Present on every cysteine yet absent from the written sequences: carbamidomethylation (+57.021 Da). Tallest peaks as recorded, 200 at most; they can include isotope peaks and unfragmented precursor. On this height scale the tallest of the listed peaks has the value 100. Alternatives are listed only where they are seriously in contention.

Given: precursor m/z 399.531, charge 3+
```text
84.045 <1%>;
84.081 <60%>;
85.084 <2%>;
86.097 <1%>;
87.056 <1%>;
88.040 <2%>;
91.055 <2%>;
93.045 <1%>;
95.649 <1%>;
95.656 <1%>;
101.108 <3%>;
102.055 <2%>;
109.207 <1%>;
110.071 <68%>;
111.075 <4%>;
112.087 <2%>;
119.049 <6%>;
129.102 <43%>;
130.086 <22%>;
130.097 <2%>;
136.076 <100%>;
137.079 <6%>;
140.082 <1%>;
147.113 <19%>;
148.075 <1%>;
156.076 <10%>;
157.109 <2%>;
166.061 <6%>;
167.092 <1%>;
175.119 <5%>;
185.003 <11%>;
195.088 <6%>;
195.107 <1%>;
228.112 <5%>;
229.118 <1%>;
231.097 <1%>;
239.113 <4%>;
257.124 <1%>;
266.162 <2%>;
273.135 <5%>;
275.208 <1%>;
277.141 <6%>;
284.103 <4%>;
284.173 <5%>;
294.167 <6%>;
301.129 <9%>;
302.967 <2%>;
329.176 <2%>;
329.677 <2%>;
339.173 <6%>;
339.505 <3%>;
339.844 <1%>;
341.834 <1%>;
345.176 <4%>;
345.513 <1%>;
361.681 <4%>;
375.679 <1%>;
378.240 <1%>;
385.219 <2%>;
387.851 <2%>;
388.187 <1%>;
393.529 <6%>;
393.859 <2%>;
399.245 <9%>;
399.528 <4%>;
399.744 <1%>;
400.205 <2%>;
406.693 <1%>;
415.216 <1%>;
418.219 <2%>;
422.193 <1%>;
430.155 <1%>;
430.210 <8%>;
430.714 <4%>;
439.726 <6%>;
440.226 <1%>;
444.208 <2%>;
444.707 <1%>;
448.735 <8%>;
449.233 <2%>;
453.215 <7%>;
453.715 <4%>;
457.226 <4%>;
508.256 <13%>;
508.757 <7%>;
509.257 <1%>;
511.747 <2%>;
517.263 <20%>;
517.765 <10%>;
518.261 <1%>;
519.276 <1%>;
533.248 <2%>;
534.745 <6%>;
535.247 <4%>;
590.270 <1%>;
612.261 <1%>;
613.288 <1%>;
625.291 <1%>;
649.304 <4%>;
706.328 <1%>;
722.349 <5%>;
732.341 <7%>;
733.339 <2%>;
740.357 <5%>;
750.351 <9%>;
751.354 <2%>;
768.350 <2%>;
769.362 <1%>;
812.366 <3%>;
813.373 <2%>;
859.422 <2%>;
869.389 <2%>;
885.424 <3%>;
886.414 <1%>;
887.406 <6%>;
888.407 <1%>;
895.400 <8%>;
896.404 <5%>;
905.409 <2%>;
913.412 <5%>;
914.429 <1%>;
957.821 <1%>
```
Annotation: 147.113 (y1); 284.173 (y2); 385.219 (y3); 740.357 (y6); 448.735 (y7++); 517.263 (y8++); 345.176 (y8+++); 301.129 (b2); 457.226 (b3); 812.366 (b6); 406.693 (b6++); 913.412 (b7); 129.102 (y1-H2O); 130.086 (y1-NH3); 266.162 (y2-H2O); 625.291 (y5-H2O); 722.349 (y6-H2O); 361.681 (y6-H2O++); 439.726 (y7-H2O++); 508.256 (y8-H2O++); 895.400 (b7-H2O); 273.135 (a2); 885.424 (a7); 393.529 (parent-H2O+++); 399.528 (parent+++); 231.097 (ET internal); 239.113 (TH internal); 294.167 (HR internal); 84.045 (imm(E-H2O)); 84.081 (imm(K-NH3)); 101.108 (imm(K)); 102.055 (imm(E)); 110.071 (imm(H)); 112.087 (imm(R-NH3)); 136.076 (imm(Y)); 85.084 (imm(K-NH3) M+1); 111.075 (imm(H) M+1); 137.079 (imm(Y) M+1); 345.513 (y8+++ M+1); 440.226 (y7-H2O++ M+1); 449.233 (y7++ M+1); 508.757 (y8-H2O++ M+1); 509.257 (y8-H2O++ M+2); 517.765 (y8++ M+1); 813.373 (b6 M+1); 896.404 (b7-H2O M+1)
Interpretation: YHRPEETHK (99%)
PTMs: none
Chemical formula: C52H77N17O16
Species: Homo sapiens

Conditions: The sample under study is from Homo sapiens. Sample conditions: material: high-grade serous ovarian tumour tissue; clinical group: high-grade serous ovarian cancer. Protease used: trypsin. Fragmentation technique: HCD.